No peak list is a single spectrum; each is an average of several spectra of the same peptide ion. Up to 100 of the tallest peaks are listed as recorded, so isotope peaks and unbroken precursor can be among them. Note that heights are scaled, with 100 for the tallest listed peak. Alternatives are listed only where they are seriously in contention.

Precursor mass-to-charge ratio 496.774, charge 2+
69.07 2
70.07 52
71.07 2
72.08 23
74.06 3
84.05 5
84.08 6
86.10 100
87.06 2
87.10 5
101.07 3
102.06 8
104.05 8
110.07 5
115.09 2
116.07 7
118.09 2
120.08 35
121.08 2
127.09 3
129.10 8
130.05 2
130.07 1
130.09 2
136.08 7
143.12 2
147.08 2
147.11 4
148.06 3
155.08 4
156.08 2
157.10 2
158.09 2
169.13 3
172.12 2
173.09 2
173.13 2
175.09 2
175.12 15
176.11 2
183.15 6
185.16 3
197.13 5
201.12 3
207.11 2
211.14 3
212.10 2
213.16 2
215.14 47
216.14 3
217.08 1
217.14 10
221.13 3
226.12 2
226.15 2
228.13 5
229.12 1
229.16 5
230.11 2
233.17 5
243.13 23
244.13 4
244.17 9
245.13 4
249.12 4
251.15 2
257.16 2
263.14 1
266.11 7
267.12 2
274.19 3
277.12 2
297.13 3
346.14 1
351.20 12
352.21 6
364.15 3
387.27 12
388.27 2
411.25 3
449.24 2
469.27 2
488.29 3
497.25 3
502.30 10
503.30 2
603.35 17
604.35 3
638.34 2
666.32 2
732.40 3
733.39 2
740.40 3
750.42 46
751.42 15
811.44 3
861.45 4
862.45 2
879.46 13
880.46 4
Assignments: imm(V) (72.08), imm(T) (74.06), imm(E-H2O) (84.05), imm(L/I) (86.10), imm(L/I) isotope (87.10), imm(E) (102.06), imm(F) (120.08), imm(F) isotope (121.08), y1-NH3 (158.09), y1 (175.12), int(IV-CO) (185.16), int(DI-CO) (201.12), int(IV) (213.16), a2 (215.14), a2 isotope (216.14), int(TD) (217.08), int(FT-CO) (221.13), int(DI) (229.12), b2 (243.13), b2 isotope (244.13), int(FT) (249.12), y2-NH3 (257.16), y2 (274.19), int(EF) (277.12), int(FTD-H2O) (346.14), int(FTD) (364.15), y3 (387.27), y3 isotope (388.27), y4 (502.30), y4 isotope (503.30), y5 (603.35), y5 isotope (604.35), y6-H2O (732.40), y6-H2O isotope (733.39), y6 (750.42), y6 isotope (751.42), y7-H2O (861.45), y7-H2O isotope (862.45), y7 (879.46), y7 isotope (880.46)
ID: LEFTDIVR 99%
Formula: C45H73N11O14; Calculated mass: 991.5338 Da; Share of listed intensity explained: 63%; Bond coverage: 7 of 7

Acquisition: This sample is of Escherichia coli origin. Fragmentation = HCD.